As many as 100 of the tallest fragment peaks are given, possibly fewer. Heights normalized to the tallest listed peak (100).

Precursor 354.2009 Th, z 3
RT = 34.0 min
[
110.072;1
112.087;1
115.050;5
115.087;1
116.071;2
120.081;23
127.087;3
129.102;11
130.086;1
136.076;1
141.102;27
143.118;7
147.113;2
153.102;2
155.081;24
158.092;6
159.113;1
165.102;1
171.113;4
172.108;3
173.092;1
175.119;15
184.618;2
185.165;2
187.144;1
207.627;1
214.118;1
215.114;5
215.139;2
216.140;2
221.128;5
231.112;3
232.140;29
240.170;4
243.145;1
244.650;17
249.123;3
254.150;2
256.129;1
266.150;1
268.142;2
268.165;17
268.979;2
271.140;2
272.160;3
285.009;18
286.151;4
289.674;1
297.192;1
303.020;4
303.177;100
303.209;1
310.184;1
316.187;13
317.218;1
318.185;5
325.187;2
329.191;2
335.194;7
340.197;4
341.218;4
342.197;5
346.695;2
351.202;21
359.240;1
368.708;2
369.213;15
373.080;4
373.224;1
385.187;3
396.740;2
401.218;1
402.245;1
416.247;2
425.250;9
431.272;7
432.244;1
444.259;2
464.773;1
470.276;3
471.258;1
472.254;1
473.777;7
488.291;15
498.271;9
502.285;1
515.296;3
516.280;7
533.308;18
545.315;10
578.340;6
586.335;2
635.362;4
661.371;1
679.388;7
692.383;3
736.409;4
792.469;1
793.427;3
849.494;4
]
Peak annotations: Imm-R-NH3 112.09; Imm-F 120.08; a2 127.09; b2 155.08; y1-NH3 158.09; y1 175.12; y3^2 244.65; b3 254.15; int PVA 268.17; int VAT 272.16; a4 297.19; y4^2 318.19; b4 325.19; y8^3 335.19; y5^2 368.71; int PVAT 369.21; y3 488.29; y8^2 502.29; int PVATF 516.28; y4 635.36; y5 736.41
Leading candidate: GPVATFAK[+114.0429]R
How sure: near certain
Modified residues: a diglycine remnant of ubiquitin on K8; Calculated mass: 1059.5825 Da; Mass error: -1.6 ppm; Intensity explained: 29%; Protein match: glucan 1,3-beta-glucosidase (A0A0F7SWX9); Precursor neutral mass: 1059.581 Da; Termini: one end was not made by the enzyme; Stretches of unproven order: A7-K8

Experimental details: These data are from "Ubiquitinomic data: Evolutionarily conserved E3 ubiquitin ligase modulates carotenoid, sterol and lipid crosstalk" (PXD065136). The biological source of the sample is Phaffia rhodozyma. Conditions of this sample: strain: CBS 6938; genotype: wild type; material: cells; time: 12 h culture; extract: K-ε-GG ubiquitin remnant peptide enrichment. Digestion: trypsin. Recorded with HCD fragmentation (instrument: Q Exactive HF-X).